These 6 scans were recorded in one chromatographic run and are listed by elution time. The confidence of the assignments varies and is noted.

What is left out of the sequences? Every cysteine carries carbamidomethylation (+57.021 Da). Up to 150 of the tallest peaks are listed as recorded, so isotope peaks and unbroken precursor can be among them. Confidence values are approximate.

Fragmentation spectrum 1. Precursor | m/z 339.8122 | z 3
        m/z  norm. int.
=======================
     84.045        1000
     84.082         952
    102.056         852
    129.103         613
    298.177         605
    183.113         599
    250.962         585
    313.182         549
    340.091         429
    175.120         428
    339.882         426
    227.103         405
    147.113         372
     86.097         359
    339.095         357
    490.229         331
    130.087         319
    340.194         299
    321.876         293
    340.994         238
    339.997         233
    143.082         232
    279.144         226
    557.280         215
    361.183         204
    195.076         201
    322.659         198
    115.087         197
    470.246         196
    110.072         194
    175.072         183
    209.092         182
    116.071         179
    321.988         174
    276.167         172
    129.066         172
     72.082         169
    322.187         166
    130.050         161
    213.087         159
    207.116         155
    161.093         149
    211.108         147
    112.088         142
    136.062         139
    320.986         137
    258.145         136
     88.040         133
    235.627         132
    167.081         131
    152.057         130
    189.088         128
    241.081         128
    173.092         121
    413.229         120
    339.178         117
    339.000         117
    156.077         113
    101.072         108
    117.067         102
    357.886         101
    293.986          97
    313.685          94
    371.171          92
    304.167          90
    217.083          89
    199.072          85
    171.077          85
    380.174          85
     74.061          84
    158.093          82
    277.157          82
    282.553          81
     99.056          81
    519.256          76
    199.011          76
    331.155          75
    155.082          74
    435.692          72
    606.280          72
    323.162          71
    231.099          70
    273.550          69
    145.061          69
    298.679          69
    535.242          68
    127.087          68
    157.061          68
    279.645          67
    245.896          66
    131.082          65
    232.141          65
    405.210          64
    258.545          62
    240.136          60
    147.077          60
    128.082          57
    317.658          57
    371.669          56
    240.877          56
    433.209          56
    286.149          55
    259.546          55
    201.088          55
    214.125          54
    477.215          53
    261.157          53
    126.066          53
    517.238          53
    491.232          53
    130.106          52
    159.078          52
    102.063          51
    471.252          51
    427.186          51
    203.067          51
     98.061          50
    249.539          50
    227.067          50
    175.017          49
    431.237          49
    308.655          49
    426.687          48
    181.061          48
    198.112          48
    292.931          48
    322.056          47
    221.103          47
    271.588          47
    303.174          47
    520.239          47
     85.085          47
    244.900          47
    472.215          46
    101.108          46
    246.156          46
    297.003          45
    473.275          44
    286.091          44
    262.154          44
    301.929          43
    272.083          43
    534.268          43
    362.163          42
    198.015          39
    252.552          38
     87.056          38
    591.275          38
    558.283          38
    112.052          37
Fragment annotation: 74.061 -> imm(T); 84.045 -> imm(E-H2O); 88.040 -> imm(D); 102.056 -> a1; 110.072 -> imm(H); 112.088 -> imm(R-NH3); 158.093 -> y1-NH3; 175.120 -> y1; 198.112 -> y3-H2O++; 207.116 -> y3++; 231.099 -> a2; 235.627 -> y4++; 241.081 -> b2-H2O; 276.167 -> y2; 279.144 -> y5++; 279.645 -> y5++ isotope; 322.659 -> y6++; 323.162 -> y6++ isotope; 371.171 -> y7-H2O++; 371.669 -> y7-H2O++ isotope; 380.174 -> y7++; 413.229 -> y3; 435.692 -> y8-H2O++; 470.246 -> y4; 471.252 -> y4 isotope; 557.280 -> y5; 558.283 -> y5 isotope
Match: EEDSSGHTR
How sure: 99%
Close rivals: none
Molecular formula: C38H60N14O19
Calculated monoisotopic mass: 1016.4159 Da
Stretches of unproven order: none

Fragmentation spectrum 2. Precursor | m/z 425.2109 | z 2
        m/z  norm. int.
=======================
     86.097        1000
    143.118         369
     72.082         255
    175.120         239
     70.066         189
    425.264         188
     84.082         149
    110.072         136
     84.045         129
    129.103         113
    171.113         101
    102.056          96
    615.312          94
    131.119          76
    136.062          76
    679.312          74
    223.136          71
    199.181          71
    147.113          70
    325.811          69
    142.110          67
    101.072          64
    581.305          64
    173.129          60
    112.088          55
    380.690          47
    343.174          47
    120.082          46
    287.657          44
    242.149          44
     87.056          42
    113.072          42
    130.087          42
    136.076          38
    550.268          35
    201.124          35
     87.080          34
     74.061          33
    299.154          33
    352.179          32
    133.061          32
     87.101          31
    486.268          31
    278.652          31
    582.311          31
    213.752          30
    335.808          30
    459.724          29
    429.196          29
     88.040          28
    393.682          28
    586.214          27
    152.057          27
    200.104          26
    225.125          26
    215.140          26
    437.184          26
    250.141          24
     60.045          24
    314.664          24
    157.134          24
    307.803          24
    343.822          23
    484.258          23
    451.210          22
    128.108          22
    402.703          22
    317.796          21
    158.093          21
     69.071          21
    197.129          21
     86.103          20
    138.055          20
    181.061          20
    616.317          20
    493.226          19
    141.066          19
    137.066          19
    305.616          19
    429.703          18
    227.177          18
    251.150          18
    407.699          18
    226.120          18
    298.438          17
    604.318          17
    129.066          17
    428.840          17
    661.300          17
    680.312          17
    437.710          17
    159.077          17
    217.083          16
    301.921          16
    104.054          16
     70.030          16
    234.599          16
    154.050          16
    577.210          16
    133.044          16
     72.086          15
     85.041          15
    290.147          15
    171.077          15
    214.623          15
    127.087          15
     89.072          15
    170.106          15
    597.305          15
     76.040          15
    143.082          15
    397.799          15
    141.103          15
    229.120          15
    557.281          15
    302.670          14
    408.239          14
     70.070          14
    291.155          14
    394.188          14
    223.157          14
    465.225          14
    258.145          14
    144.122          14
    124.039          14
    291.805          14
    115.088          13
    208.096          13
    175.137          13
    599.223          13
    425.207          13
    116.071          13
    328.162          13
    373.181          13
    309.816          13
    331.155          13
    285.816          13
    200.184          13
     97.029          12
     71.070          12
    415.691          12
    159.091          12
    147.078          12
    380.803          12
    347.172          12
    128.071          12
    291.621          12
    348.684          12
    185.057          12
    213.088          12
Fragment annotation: 72.082 -> imm(V); 84.045 -> imm(E-H2O); 86.097 -> imm(L/I); 88.040 -> imm(D); 102.056 -> imm(E); 104.054 -> imm(M); 112.088 -> imm(R-NH3); 143.118 -> a2; 144.122 -> a2 isotope; 158.093 -> y1-NH3; 171.113 -> b2; 175.120 -> y1; 290.147 -> y2; 331.155 -> y5-H2O++; 380.690 -> y6-H2O++; 437.184 -> y3; 486.268 -> y4-CH4SO; 550.268 -> y4; 615.312 -> y5-CH4SO; 616.317 -> y5-CH4SO isotope; 661.300 -> y5-H2O; 679.312 -> y5; 680.312 -> y5 isotope
Match: AVELM[+15.9949]DR
How sure: 98%
Close rivals: none
Molecular formula: C34H60N10O13S
Calculated monoisotopic mass: 848.4062 Da
Stretches of unproven order: A1-V2

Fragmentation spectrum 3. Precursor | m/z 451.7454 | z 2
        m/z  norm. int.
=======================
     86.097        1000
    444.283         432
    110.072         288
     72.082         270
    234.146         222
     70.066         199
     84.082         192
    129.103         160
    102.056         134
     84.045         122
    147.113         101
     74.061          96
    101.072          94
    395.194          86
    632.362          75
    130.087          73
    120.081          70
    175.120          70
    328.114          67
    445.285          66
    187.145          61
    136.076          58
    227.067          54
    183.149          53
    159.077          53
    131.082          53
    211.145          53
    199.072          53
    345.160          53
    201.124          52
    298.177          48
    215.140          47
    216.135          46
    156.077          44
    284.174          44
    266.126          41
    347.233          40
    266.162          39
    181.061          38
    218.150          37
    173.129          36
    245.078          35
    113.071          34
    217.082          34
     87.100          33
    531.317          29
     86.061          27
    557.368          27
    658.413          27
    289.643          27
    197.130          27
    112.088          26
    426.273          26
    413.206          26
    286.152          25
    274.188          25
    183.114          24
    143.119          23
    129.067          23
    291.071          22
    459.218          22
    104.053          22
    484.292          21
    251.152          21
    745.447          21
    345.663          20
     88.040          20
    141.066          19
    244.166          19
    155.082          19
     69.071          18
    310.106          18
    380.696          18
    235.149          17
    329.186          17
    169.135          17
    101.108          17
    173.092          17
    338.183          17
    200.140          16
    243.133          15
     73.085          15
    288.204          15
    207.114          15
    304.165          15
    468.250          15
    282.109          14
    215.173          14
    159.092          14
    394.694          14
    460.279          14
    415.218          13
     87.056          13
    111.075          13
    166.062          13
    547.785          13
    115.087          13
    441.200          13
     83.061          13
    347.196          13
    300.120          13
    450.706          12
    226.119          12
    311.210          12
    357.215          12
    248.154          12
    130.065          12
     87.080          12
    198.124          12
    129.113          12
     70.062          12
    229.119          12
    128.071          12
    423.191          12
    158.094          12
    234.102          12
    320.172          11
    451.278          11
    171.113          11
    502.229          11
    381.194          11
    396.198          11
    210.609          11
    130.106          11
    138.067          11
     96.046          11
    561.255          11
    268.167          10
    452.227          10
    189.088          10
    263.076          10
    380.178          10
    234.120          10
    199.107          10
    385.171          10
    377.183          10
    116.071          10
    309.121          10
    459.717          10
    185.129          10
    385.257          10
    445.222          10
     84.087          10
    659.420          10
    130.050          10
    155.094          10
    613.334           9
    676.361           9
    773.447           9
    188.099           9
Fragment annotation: 70.066 -> imm(P); 74.061 -> imm(T); 84.045 -> imm(E-H2O); 84.082 -> imm(K-NH3); 86.097 -> imm(L/I); 87.100 -> imm(L/I) isotope; 88.040 -> imm(D); 101.108 -> imm(K); 102.056 -> a1; 129.103 -> y1-H2O; 130.087 -> y1-NH3; 147.113 -> y1; 173.129 -> int. LS-CO; 183.114 -> int. LS-H2O; 183.149 -> int. LP-CO; 187.145 -> int. TL-CO; 197.130 -> int. TL-H2O; 201.124 -> int. LS; 211.145 -> int. LP; 215.140 -> int. TL; 216.135 -> y2-H2O; 217.082 -> a2; 227.067 -> b2-H2O; 234.146 -> y2; 235.149 -> y2 isotope; 245.078 -> b2; 298.177 -> int. PLS; 328.114 -> b3-H2O; 347.233 -> y3; 426.273 -> y4-H2O; 441.200 -> b4-H2O; 444.283 -> y4; 445.285 -> y4 isotope; 557.368 -> y5; 658.413 -> y6; 659.420 -> y6 isotope; 773.447 -> y7
Match: EDTLPLSK
How sure: 99%
Close rivals: none
Molecular formula: C39H67N9O15
Calculated monoisotopic mass: 901.4757 Da
Stretches of unproven order: none
Probably mixed in: ASITALEAK, charge 2, m/z 452.26; its peaks: 159.077 -> b2; 218.150 -> y2; 347.196 -> y3; 460.279 -> y4; 531.317 -> y5; 632.362 -> y6; 745.447 -> y7

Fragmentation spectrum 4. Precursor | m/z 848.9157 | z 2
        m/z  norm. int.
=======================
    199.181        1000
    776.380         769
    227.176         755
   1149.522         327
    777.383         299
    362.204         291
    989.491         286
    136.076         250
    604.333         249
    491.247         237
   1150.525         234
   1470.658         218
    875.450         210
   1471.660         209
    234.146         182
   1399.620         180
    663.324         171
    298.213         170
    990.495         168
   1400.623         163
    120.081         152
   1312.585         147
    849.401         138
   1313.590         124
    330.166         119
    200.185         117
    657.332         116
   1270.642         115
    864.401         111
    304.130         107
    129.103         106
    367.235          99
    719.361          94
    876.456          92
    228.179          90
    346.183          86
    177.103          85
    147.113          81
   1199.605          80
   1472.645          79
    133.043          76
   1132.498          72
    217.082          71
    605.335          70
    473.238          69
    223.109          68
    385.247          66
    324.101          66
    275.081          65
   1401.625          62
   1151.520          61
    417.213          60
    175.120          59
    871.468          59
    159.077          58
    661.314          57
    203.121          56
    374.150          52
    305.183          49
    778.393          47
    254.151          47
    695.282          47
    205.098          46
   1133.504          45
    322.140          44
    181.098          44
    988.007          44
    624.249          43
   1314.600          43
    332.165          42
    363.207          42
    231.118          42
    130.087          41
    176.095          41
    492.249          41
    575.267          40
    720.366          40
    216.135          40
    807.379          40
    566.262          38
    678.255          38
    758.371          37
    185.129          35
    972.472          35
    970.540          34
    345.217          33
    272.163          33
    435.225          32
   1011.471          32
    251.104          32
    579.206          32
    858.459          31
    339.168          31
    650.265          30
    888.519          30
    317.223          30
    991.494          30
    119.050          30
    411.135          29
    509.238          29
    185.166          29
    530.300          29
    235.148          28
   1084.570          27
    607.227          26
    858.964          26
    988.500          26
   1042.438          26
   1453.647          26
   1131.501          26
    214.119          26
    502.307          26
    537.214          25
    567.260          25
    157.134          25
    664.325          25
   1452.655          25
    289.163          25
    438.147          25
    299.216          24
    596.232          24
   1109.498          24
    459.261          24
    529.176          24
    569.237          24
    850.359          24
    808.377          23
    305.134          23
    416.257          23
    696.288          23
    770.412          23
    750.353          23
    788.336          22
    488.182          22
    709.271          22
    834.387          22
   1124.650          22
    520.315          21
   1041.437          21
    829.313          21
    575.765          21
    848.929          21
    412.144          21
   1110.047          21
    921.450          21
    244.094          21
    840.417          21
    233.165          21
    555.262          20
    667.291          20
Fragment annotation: 129.103 -> y1-H2O; 130.087 -> y1-NH3; 133.043 -> imm(C(cam)); 136.076 -> imm(Y); 147.113 -> y1; 157.134 -> int. IA-CO; 159.077 -> int. AS; 185.129 -> int. IA; 199.181 -> a2; 200.185 -> a2 isotope; 214.119 -> int. NV; 216.135 -> y2-H2O; 223.109 -> int. SY-CO; 227.176 -> b2; 228.179 -> b2 isotope; 234.146 -> y2; 235.148 -> y2 isotope; 251.104 -> int. SY; 254.151 -> int. IAS-H2O; 272.163 -> int. IAS; 275.081 -> int. CN; 298.213 -> b3; 299.216 -> b3 isotope; 304.130 -> int. ASY-H2O; 305.134 -> int. ASY-H2O isotope; 305.183 -> y3; 322.140 -> int. ASY; 324.101 -> int. YC; 362.204 -> y4; 363.207 -> y4 isotope; 367.235 -> b4-H2O; 374.150 -> int. CNV; 385.247 -> b4; 411.135 -> int. SYC; 435.225 -> int. IASY; 438.147 -> int. YCN; 473.238 -> y5-H2O; 491.247 -> y5; 492.249 -> y5 isotope; 530.300 -> b5-H2O; 537.214 -> int. YCNV; 566.262 -> y11-H2O++; 575.267 -> y11++; 575.765 -> y11++ isotope; 604.333 -> y6; 605.335 -> y6 isotope; 719.361 -> y7; 720.366 -> y7 isotope; 758.371 -> y8-H2O; 776.380 -> y8; 777.383 -> y8 isotope; 778.393 -> y8 2nd isotope; 875.450 -> y9; 876.456 -> y9 isotope; 921.450 -> b8; 972.472 -> y10-NH3; 989.491 -> y10; 990.495 -> y10 isotope; 991.494 -> y10 2nd isotope; 1132.498 -> y11-NH3; 1133.504 -> y11-NH3 isotope; 1149.522 -> y11; 1150.525 -> y11 isotope; 1151.520 -> y11 2nd isotope; 1312.585 -> y12; 1313.590 -> y12 isotope; 1314.600 -> y12 2nd isotope; 1399.620 -> y13; 1400.623 -> y13 isotope; 1401.625 -> y13 2nd isotope; 1452.655 -> y14-H2O; 1453.647 -> y14-H2O isotope; 1470.658 -> y14; 1471.660 -> y14 isotope
Match: LIASYCNVGDIEGASK
How sure: 99%
Close rivals: none
Molecular formula: C72H117N19O26S
Calculated monoisotopic mass: 1695.8138 Da
Stretches of unproven order: none

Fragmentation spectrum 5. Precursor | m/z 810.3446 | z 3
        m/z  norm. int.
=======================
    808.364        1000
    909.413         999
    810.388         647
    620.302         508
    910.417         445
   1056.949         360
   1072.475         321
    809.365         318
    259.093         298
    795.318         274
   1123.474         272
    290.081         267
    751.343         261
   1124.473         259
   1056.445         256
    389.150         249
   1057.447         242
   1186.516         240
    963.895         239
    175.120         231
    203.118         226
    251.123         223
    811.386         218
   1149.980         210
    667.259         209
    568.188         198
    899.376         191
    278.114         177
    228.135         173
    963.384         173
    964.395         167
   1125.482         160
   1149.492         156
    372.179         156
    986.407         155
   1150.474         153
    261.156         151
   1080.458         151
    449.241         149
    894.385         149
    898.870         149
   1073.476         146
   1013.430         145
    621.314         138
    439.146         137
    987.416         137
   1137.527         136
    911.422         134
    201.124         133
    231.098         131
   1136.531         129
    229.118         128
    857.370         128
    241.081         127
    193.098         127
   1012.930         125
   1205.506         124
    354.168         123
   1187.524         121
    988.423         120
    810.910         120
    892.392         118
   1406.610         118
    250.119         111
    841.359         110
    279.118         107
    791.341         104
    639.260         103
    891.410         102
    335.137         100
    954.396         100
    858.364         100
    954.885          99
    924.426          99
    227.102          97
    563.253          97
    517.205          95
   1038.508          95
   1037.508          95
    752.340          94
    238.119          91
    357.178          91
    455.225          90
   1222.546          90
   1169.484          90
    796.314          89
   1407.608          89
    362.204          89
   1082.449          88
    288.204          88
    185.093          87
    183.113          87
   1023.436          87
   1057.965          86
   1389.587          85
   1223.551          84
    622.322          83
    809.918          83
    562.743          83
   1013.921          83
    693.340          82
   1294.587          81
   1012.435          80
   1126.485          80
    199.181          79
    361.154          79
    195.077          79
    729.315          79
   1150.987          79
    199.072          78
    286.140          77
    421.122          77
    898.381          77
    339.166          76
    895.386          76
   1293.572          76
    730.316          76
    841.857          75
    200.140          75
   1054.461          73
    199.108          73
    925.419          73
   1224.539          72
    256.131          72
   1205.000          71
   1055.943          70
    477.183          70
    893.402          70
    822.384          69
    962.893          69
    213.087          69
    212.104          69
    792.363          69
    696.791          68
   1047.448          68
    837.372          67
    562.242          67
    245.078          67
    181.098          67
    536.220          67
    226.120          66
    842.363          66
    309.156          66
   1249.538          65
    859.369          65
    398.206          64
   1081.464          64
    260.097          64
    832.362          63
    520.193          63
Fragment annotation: 251.123 -> a2; 261.156 -> y2; 286.140 -> int. VEG; 335.137 -> int. GYN; 339.166 -> int. EVQ-H2O; 357.178 -> int. EVQ; 362.204 -> y3; 389.150 -> int. CEV; 421.122 -> int. MCE; 439.146 -> b3; 449.241 -> y4; 517.205 -> int. CEVQ; 520.193 -> int. MCEV; 568.188 -> b4; 620.302 -> y6; 639.260 -> a5; 667.259 -> b5; 751.343 -> y7; 752.340 -> y7 isotope; 791.341 -> y8-NH3; 795.318 -> b6; 796.314 -> b6 isotope; 808.364 -> y8; 809.365 -> y8 isotope; 891.410 -> y9-H2O; 892.392 -> y9-NH3; 893.402 -> y9-NH3 isotope; 894.385 -> b7; 895.386 -> b7 isotope; 909.413 -> y9; 910.417 -> y9 isotope; 911.422 -> y9 2nd isotope; 1023.436 -> b8; 1054.461 -> y10-H2O; 1072.475 -> y10; 1073.476 -> y10 isotope; 1080.458 -> b9; 1081.464 -> b9 isotope; 1169.484 -> y11-NH3; 1186.516 -> y11; 1187.524 -> y11 isotope; 1389.587 -> y13-NH3; 1406.610 -> y13; 1407.608 -> y13 isotope
Match: FMCEVQVEGYNYTGMGNSTNK
How sure: 99%
Close rivals: none
Molecular formula: C102H153N27O36S3
Calculated monoisotopic mass: 2428.0134 Da
Stretches of unproven order: F1-C3, G16-N17, N20-K21

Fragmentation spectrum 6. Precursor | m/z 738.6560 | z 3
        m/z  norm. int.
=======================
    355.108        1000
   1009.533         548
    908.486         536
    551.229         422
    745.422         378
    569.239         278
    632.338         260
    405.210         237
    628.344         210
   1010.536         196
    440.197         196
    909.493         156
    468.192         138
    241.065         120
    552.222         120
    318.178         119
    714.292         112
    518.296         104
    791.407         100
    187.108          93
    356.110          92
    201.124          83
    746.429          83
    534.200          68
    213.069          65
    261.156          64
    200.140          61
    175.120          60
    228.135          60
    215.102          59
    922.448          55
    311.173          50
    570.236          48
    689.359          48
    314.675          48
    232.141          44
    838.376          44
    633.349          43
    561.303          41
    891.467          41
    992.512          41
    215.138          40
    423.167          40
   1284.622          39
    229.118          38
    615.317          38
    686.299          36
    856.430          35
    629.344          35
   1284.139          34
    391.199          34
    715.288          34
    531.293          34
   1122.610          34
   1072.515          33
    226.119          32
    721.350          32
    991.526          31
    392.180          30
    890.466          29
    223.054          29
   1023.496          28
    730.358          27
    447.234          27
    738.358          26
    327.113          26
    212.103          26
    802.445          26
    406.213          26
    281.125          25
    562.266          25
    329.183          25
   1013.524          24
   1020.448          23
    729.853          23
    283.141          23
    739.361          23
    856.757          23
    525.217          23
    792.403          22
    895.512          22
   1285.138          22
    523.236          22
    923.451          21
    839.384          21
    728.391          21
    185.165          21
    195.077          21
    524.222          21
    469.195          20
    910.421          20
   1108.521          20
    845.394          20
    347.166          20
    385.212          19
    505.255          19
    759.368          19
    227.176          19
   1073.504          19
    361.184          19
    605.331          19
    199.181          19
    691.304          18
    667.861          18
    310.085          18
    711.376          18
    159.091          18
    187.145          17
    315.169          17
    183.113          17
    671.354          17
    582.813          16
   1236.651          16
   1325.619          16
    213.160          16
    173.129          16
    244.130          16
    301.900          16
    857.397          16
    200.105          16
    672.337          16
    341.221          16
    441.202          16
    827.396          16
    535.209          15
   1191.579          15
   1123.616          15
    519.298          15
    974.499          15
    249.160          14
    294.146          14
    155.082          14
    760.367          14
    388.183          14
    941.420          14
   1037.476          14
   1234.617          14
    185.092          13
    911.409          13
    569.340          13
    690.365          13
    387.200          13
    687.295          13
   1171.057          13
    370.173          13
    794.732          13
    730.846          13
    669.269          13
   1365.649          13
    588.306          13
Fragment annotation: 159.091 -> imm(W); 187.108 -> a2; 215.102 -> b2; 244.130 -> y2-NH3; 261.156 -> y2; 385.212 -> b4; 447.234 -> y3; 562.266 -> y4; 691.304 -> y5; 838.376 -> y6; 839.384 -> y6 isotope; 941.420 -> b9-H2O; 1020.448 -> y8-NH3; 1037.476 -> y8; 1108.521 -> y9
Match: DVLGMAQDEM[+15.9949]AQAFEDWNK
How sure: 60%
Close rivals: DVLGM[+15.9949]AQDEMAQAFEDWNK, probability 30%
Probably mixed in: DLYANTVLSGGTTMYPGIADR, charge 3, m/z 739.03; its peaks: 175.120 -> y1; 229.118 -> b2; 361.184 -> y3; 392.180 -> b3; 531.293 -> y5; 628.344 -> y6; 791.407 -> y7; 890.466 -> b8; 922.448 -> y8; 1023.496 -> y9; 1325.619 -> y13

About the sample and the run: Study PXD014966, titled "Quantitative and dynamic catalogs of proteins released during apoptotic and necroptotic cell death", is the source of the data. The sample under study is from Homo sapiens. Urea denaturation and sonication, DTT reduction, iodoacetamide alkylation, LysC/trypsin overnight digestion, C18 StageTip cleanup; label-free LC-MS/MS on Orbitrap instruments. The peptides come from proteins digested with trypsin. Fragmentation = HCD.